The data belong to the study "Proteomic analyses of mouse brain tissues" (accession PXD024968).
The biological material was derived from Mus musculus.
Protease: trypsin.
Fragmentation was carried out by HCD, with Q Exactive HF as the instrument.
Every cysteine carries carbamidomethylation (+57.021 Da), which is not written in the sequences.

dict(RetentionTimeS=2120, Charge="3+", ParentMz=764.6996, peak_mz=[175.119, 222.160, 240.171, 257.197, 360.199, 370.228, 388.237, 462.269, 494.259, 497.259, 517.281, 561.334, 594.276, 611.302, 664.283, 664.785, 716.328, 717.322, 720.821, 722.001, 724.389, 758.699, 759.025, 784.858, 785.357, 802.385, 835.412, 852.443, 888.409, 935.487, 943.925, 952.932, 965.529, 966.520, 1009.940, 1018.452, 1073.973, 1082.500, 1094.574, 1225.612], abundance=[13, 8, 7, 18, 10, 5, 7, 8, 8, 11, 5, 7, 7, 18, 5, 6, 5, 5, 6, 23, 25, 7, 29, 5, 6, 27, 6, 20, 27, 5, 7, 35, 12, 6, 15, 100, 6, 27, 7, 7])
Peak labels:
  175.119 y1
  240.171 b2-NH3
  257.197 b2
  360.199 y3
  370.228 b3-H2O
  388.237 b3
  497.259 y4
  517.281 b4
  594.276 y5-NH3
  611.302 y5
  664.283 b11 2+
  664.785 b11 2+ M+1
  720.821 b12 2+
  722.001 y18 3+
  724.389 y6
  758.699 prec-H2O 3+
  759.025 prec-NH3 3+
  784.858 b13 2+
  785.357 b13 2+ M+1
  802.385 y13 2+
  835.412 y7-NH3
  852.443 y7
  888.409 y15 2+
  943.925 y16-H2O 2+
  952.932 y16 2+
  965.529 y8
  1009.940 y17-NH3 2+
  1018.452 y17 2+
  1082.500 y18 2+
  1094.574 y9
  1225.612 y10
First choice: KKMEGDLNEMEIQLNHANR, carrying a sodium ion in place of a proton (+21.982 Da) at an undetermined site - 90%